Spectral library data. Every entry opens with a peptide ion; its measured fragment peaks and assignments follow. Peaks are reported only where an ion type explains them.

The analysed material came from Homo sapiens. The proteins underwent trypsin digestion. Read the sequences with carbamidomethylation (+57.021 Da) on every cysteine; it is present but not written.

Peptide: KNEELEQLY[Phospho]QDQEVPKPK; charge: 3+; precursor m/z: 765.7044
259.089 15 internal-EE
372.265 15 y3
413.242 16 y7++
469.309 48 y4
492.748 15 b8++
568.383 15 y5
614.312 20 b5
697.425 41 y6
712.842 15 y11++
760.039 28 p-NH3+++
768.363 17 y12-NH3++
841.391 33 y13++
864.365 28 b13++
871.412 100 b7
897.942 32 y14++
905.368 15 b14-NH3++
966.485 17 b8-H2O
984.498 20 b8
1084.002 71 y17++
Estimated confidence: 0.99

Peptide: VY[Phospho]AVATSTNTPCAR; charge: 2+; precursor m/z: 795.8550
414.144 22 b3
485.181 21 internal-Y[Phospho]AVA
503.238 82 y4
513.215 99 b4
584.249 43 b5
667.294 27 b6-H2O
685.295 18 b6
718.332 13 y6
786.850 29 p-H2O++
819.380 22 y7
906.410 100 y8
1007.457 63 y9
1070.453 15 b10-H2O
1078.500 63 y10
1088.468 28 b10
Estimated confidence: 0.99

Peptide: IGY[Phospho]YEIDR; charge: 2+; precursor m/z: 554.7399
290.148 4 y2
386.148 5 a3
403.230 7 y3
414.143 11 b3
498.199 13 y7++
532.274 23 y4
695.334 43 y5
938.367 19 y6
995.389 100 y7
Estimated confidence: 0.99

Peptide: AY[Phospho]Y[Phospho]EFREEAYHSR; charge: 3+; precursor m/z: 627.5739
524.250 41 y8++
562.270 66 y4
621.570 42 p-H2O+++
633.309 53 y5
662.310 100 y10++
687.147 41 b4
783.823 44 y11++
905.342 53 y12++
Estimated confidence: 0.99